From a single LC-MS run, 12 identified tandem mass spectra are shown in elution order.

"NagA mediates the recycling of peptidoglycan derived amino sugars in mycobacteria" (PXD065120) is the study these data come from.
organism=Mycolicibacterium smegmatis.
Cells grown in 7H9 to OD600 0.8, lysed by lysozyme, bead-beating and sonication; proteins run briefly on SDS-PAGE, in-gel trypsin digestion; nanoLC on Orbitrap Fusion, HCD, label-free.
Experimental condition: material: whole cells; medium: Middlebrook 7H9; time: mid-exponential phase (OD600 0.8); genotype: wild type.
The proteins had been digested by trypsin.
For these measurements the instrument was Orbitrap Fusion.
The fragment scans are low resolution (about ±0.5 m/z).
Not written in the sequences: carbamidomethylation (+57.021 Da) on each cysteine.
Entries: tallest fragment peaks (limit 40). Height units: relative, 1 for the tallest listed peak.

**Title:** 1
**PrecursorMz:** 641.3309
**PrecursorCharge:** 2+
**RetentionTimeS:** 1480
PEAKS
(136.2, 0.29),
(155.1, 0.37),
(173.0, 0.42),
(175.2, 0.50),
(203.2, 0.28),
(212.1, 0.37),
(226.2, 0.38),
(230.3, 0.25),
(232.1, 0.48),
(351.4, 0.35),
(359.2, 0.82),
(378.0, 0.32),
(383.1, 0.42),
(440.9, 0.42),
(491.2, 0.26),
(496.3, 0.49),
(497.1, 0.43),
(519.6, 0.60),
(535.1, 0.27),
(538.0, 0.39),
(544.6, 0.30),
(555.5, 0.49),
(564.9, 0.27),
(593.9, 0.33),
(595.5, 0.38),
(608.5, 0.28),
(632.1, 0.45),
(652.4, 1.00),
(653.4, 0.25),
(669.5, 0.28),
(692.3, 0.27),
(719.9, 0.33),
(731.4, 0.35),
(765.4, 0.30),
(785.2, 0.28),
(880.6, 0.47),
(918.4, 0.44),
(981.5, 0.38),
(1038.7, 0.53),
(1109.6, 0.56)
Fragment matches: {"y6": 652.4, "y3": 359.2, "y11": 1109.6, "y10": 1038.7, "y1": 175.2, "y4": 496.3, "y11^2+": 555.5, "y8": 880.6, "precursor-H2O^2+": 632.1, "y8^2+": 440.9, "b2": 173.0, "y5": 595.5, "b3-H2O": 226.2, "y9": 981.5, "b2-H2O": 155.1, "y7": 765.4, "b8-H2O": 669.5, "y9^2+": 491.2, "y6 isotope": 653.4}
Peptide call: ATAGTDLGVHSPR
Est. probability: 0.99
Not ruled out: none
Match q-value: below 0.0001; Measured neutral mass: 1280.647 Da

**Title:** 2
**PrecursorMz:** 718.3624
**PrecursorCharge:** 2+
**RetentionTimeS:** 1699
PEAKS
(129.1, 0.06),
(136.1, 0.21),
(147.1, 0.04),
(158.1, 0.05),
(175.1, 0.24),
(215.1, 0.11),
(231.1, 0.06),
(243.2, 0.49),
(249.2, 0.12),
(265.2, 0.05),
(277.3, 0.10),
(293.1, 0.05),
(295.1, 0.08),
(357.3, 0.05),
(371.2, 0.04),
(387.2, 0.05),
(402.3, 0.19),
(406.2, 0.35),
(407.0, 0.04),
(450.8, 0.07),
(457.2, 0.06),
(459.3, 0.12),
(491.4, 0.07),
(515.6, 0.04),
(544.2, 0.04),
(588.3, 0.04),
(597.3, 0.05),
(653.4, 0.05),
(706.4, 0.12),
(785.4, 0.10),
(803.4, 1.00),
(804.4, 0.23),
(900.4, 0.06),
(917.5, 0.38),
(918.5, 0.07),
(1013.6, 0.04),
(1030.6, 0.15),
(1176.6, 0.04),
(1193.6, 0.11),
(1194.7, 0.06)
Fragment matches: {"y8": 803.4, "b2": 243.2, "y9": 917.5, "b3": 406.2, "y1": 175.1, "y8 isotope": 804.4, "Imm-Y": 136.1, "y8^2+": 402.3, "y10": 1030.6, "y7": 706.4, "y9^2+": 459.3, "a2": 215.1, "y11": 1193.6, "y8-H2O": 785.4, "y9 isotope": 918.5, "a4": 491.4, "y9-NH3": 900.4, "y11 isotope": 1194.7, "y1-NH3": 158.1, "y11^2+": 597.3, "y11-H2O^2+": 588.3, "y10-NH3": 1013.6, "y11-NH3": 1176.6}
Peptide call: IEYLNPGGSSKDR
Est. probability: 0.99
Not ruled out: none
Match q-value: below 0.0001; From protein: Cystathionine beta-synthase (MSMEG_5270, A0R2X8); Taxon: Mycolicibacterium smegmatis; Measured neutral mass: 1434.710 Da

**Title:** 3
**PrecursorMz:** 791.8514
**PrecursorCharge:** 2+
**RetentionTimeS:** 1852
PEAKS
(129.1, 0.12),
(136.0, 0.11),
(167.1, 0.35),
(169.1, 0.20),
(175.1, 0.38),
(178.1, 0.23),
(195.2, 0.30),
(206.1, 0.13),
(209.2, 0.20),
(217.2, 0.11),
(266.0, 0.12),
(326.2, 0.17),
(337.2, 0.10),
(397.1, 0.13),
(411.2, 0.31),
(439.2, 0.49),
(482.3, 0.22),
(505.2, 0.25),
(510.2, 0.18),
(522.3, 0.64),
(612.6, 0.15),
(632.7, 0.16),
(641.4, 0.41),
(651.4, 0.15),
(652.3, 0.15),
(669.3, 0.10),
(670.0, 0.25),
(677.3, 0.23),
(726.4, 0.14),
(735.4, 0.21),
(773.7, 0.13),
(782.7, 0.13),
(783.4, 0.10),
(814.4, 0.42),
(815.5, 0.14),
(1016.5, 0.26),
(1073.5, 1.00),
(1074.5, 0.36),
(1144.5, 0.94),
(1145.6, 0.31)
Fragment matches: {"y9": 1073.5, "y10": 1144.5, "y4": 522.3, "b4": 439.2, "y6": 814.4, "y11^2+": 641.4, "y1": 175.1, "y9 isotope": 1074.5, "y10 isotope": 1145.6, "a4": 411.2, "y8": 1016.5, "y4-NH3": 505.2, "y12^2+": 670.0, "a5": 482.3, "y13^2+": 735.4, "b5": 510.2, "y5": 651.4, "y13-H2O^2+": 726.4, "y6 isotope": 815.5, "precursor-H2O^2+": 782.7, "Imm-Y": 136.0, "a2": 217.2}
Peptide call: LMGHAGSDYEPSYR
Est. probability: 0.99
Not ruled out: none
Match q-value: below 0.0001; From protein: Transketolase, central region (MSMEG_2467, A0QV69); Taxon: Mycolicibacterium smegmatis; Measured neutral mass: 1581.688 Da

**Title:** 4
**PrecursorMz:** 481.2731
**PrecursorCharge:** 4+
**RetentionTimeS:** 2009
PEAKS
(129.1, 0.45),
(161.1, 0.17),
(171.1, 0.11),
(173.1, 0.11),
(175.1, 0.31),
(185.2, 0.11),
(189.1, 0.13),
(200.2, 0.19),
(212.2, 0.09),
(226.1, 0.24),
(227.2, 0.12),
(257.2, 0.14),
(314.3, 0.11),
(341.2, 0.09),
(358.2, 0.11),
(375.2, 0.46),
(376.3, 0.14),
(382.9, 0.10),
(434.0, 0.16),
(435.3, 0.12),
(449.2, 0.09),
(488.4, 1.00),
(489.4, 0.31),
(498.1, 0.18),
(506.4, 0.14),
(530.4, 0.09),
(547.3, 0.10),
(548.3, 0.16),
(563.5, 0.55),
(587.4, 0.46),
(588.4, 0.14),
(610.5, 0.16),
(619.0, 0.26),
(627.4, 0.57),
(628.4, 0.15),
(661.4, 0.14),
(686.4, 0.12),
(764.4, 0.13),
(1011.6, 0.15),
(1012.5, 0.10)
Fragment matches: {"y4": 488.4, "y3": 375.2, "y5": 587.4, "y4 isotope": 489.4, "y1": 175.1, "b11^2+": 619.0, "b2": 200.2, "b9": 1011.6, "b9^2+": 506.4, "y2-NH3": 257.2, "y3 isotope": 376.3, "y5 isotope": 588.4, "y6": 686.4, "y3-NH3": 358.2, "b9 isotope": 1012.5, "b8^2+": 449.2}
Peptide call: AKVEKDPENPQVVLTVR
Est. probability: 0.99
Not ruled out: none
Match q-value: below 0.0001; From protein: DNA-binding response regulator MtrA (mtrA, A0QTK2); Taxon: Mycolicibacterium smegmatis; Measured neutral mass: 1921.063 Da

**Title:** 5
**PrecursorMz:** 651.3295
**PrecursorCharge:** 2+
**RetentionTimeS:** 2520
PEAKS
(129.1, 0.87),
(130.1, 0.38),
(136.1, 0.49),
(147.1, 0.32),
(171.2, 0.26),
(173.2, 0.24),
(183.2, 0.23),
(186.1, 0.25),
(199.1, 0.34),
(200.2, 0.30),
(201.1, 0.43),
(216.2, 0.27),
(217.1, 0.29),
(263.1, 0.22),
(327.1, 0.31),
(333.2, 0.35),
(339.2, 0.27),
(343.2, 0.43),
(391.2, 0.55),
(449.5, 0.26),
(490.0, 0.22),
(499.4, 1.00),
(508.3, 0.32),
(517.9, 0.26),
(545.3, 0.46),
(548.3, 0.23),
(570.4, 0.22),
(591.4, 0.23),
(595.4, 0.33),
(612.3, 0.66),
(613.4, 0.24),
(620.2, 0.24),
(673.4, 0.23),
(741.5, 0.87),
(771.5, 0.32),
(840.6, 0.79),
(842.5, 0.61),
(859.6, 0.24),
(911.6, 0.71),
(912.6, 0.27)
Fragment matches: {"y4": 499.4, "y6": 741.5, "y7": 840.6, "y8": 911.6, "y5": 612.3, "b3": 391.2, "y8 isotope": 912.6, "y5 isotope": 613.4, "b6-NH3": 673.4, "b2": 263.1}
Peptide call: M[+15.9949]DQAVELPVQR
Est. probability: 0.99
Not ruled out: none
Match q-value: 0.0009; From protein: Thiamine-phosphate synthase (thiE, A0QQK7); Taxon: Mycolicibacterium smegmatis; Measured neutral mass: 1300.644 Da

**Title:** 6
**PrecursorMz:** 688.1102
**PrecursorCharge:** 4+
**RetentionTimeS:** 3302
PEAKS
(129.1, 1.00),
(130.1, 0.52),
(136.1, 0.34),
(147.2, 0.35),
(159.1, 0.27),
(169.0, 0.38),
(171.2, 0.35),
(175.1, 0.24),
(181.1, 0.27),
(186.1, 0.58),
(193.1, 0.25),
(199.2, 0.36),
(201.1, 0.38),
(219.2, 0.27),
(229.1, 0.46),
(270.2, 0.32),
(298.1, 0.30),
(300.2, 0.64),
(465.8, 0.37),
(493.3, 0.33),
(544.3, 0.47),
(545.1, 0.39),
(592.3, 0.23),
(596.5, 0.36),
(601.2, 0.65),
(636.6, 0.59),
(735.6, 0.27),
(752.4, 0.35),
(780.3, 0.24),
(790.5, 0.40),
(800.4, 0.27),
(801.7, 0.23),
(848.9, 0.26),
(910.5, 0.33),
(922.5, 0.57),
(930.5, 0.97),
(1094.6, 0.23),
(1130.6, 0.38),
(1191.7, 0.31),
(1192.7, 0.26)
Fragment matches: {"y1-H2O": 129.1, "b12^2+": 601.2, "b13^2+": 636.6, "y9": 922.5, "b11^2+": 544.3, "b8": 790.5, "y12^2+": 596.5, "y1": 147.2, "y7": 752.4, "y5": 493.3, "b3-NH3": 270.2, "y12": 1191.7, "b2": 159.1, "b15-H2O^2+": 735.6, "y12 isotope": 1192.7, "b4^2+": 193.1, "b16^2+": 780.3, "y11": 1094.6}
Peptide call: TGKPGHVLPAEIAESAPTAGLMQTSSAK
Est. probability: 0.90
Not ruled out: none
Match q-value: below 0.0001; From protein: DUF3052 domain-containing protein (MSMEI_4221, I7G4W9); Taxon: Mycolicibacterium smegmatis; Measured neutral mass: 2748.412 Da

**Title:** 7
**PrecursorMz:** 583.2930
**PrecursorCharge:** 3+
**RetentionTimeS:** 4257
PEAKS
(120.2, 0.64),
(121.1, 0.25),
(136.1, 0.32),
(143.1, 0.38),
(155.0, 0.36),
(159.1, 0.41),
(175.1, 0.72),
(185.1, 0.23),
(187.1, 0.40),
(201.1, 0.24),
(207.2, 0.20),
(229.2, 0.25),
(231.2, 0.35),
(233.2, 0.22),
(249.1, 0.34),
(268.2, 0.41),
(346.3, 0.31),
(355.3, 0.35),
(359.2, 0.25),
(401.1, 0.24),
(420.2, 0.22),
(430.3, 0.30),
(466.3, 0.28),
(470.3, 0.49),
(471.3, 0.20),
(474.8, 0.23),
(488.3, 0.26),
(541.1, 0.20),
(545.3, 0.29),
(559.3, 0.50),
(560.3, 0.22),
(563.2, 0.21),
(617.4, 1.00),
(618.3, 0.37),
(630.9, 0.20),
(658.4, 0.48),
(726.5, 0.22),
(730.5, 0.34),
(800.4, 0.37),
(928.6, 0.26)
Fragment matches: {"y1": 175.1, "y5": 559.3, "y6": 658.4, "y8": 800.4, "y4": 430.3, "b5-H2O": 545.3, "y3": 359.2, "y8^2+": 401.1, "b9^2+": 474.8, "y5 isotope": 560.3, "b5": 563.2}
Peptide call: NM[+15.9949]TTVQAADAAVEAAIR
Est. probability: 0.90
Not ruled out: none
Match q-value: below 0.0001; From protein: Methanol:N,N-dimethyl-4-nitrosoaniline oxidoreductase (MSMEI_6081, I7GAD7); Taxon: Mycolicibacterium smegmatis; Measured neutral mass: 1746.857 Da

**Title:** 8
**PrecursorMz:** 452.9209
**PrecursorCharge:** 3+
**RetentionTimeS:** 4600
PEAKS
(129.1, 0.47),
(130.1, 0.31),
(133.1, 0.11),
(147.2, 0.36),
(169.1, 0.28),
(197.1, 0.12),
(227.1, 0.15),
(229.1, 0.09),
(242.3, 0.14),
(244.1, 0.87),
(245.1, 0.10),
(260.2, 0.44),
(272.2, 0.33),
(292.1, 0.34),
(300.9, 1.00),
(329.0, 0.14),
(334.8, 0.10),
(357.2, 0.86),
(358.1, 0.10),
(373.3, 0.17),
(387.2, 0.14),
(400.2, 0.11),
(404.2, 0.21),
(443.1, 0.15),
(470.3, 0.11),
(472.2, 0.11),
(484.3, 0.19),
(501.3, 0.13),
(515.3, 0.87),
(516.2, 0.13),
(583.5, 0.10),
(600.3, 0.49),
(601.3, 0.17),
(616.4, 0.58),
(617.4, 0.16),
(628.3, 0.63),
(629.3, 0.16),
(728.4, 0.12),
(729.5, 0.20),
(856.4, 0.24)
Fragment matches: {"b5": 515.3, "b3": 244.1, "b6": 628.3, "y5": 616.4, "b2": 129.1, "y2": 260.2, "y1": 147.2, "b8": 856.4, "y6": 729.5, "y3": 373.3, "y5 isotope": 617.4, "b6 isotope": 629.3, "b5 isotope": 516.2, "y4": 501.3, "b4": 400.2, "y8-H2O^2+": 470.3}
Peptide call: GADRDLLDQLLK
Est. probability: 0.99
Not ruled out: none
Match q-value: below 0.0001; Measured neutral mass: 1355.741 Da

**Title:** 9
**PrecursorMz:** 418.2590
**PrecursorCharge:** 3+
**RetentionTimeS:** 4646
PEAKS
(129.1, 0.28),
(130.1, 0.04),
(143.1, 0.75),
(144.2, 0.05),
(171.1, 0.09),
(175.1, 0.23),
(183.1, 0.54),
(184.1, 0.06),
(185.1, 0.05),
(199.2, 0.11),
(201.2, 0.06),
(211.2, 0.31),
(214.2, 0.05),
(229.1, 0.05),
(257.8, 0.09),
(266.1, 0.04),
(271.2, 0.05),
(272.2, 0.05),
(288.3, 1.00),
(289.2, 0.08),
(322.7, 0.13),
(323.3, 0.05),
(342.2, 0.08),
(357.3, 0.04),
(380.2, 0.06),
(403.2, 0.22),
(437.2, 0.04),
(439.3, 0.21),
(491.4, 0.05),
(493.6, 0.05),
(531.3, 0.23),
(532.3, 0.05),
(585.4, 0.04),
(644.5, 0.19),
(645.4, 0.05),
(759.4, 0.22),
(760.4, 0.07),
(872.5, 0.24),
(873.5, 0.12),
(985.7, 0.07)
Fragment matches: {"y2": 288.3, "a2": 143.1, "y7": 872.5, "y1": 175.1, "y4": 531.3, "y6": 759.4, "y3": 403.2, "y5": 644.5, "y5^2+": 322.7, "y7 isotope": 873.5, "b2": 171.1, "y8": 985.7, "y6 isotope": 760.4, "y6^2+": 380.2, "y8^2+": 493.6, "y4 isotope": 532.3, "y2-NH3": 271.2, "y5 isotope": 645.4, "y4^2+": 266.1, "y7^2+": 437.2}
Peptide call: GLPLLDIKDLR
Est. probability: 0.99
Not ruled out: none
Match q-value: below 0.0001; Measured neutral mass: 1251.755 Da

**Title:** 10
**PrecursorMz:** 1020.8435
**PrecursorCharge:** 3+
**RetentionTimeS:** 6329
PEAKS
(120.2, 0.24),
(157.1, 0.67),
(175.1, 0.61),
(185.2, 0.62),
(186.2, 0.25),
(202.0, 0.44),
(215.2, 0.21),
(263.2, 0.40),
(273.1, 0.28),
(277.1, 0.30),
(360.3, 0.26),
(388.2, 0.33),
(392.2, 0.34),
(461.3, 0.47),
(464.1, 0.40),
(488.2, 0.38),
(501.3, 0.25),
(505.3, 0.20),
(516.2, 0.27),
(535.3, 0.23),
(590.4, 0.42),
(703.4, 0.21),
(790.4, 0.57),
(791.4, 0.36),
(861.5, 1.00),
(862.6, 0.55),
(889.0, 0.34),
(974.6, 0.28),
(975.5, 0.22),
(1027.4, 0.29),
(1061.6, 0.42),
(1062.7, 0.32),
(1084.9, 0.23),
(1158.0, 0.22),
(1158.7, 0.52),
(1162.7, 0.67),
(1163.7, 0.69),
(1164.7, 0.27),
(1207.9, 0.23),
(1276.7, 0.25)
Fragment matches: {"y8": 861.5, "y11": 1162.7, "a2 or y1-H2O": 157.1, "b2": 185.2, "y1": 175.1, "y7": 790.4, "y8 isotope": 862.6, "y4": 461.3, "y10": 1061.6, "y5": 590.4, "y7 isotope": 791.4, "y10 isotope": 1062.7, "y9": 974.6, "y3": 360.3, "y14-H2O^3+ or y14-NH3^3+": 501.3, "Imm-F": 120.2, "y9 isotope": 975.5, "y21^2+": 1158.0, "y6": 703.4, "a5 or b9^2+": 505.3}
Peptide call: IASNFDVFDFELSGQDITSIASLETGKR
Est. probability: 0.90
Not ruled out: none
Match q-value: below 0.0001; From protein: Aldo-keto reductase MSMEG_2408/MSMEI_2347 (MSMEG_2408, A0QV10); Taxon: Mycolicibacterium smegmatis; Measured neutral mass: 3059.509 Da

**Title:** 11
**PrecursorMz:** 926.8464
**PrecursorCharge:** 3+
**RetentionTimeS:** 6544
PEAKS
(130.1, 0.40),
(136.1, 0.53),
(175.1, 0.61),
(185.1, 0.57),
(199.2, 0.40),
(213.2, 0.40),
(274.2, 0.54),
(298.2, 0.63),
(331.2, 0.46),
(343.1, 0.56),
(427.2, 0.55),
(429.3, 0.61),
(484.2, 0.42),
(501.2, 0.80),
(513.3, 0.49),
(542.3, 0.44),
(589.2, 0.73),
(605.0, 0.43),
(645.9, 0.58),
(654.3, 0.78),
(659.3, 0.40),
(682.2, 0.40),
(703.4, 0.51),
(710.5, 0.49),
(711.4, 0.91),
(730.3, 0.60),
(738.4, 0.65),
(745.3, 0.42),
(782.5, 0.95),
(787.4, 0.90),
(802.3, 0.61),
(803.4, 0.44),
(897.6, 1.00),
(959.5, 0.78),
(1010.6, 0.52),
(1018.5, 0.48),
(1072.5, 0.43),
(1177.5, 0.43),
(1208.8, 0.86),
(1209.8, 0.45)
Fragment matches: {"y9": 897.6, "y8": 782.5, "y7": 711.4, "y12": 1208.8, "y6": 654.3, "b3-H2O": 298.2, "b4": 429.3, "y1": 175.1, "y10": 1010.6, "y12 isotope": 1209.8, "b5": 542.3, "y12^2+": 605.0}
Peptide call: TTLLIDNIGSLVTNDPTLDAGPLGVLR
Est. probability: 0.90
Not ruled out: none
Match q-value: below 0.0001; From protein: Imidazolonepropionase (hutI, A0QRN6); Taxon: Mycolicibacterium smegmatis; Measured neutral mass: 2777.517 Da

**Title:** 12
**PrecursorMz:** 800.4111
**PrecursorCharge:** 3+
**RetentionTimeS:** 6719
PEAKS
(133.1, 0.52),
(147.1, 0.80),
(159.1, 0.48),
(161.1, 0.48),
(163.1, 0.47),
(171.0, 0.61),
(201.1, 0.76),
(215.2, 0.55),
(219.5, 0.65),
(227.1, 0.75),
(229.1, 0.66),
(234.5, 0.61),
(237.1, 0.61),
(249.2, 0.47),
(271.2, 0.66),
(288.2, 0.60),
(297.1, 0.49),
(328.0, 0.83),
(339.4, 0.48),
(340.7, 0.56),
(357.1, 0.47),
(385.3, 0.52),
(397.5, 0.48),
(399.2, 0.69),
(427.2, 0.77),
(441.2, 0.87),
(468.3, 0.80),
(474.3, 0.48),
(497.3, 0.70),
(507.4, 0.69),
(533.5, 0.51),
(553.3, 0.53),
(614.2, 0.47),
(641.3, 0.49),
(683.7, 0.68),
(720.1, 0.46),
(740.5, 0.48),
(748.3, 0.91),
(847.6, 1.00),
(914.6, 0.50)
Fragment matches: {"y9": 847.6, "y8": 748.3, "y1": 147.1, "y5": 507.4, "b6": 641.3, "b7": 740.5}
Peptide call: VVDPDDVETLQDLIVGALSDASK
Est. probability: 0.90
Not ruled out: none
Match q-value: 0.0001; From protein: Nucleoid-associated protein MSMEG_6280 (MSMEG_6280, A0R5R1); Taxon: Mycolicibacterium smegmatis; Measured neutral mass: 2398.211 Da